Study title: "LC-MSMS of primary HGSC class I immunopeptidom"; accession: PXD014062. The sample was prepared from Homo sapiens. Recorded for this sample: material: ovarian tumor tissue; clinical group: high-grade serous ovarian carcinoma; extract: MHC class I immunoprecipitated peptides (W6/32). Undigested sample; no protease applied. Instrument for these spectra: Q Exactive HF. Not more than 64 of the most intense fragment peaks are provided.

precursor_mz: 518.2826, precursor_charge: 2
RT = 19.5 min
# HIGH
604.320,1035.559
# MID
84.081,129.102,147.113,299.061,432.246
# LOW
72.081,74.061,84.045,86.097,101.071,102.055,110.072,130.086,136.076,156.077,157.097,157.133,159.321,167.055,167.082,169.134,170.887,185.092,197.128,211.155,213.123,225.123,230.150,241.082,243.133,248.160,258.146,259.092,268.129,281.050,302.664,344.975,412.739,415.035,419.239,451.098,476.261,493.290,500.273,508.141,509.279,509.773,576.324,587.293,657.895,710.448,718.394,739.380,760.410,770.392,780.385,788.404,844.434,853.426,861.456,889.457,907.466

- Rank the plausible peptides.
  {"RVYGQPSTK": "99%"}

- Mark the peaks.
  precursor	1035.559
b5	604.320
y1-H2O	129.102
y1	147.113
y4	432.246
Imm-K-NH3	84.081
y2	248.160
b7	788.404
a5	576.324
y1-NH3	130.086
b4	476.261
a7	760.410
Imm-Q-NH3	84.045
precursor-NH3²⁺	509.773
Imm-T	74.061
y2-H2O	230.150
b7-H2O	770.392
Imm-Y	136.076
b8	889.457
b5-NH3	587.293
a8	861.456
b3	419.239
b5²⁺	302.664
y7	780.385
Imm-V	72.081
precursor-H2O²⁺	509.279
Imm-Q	101.071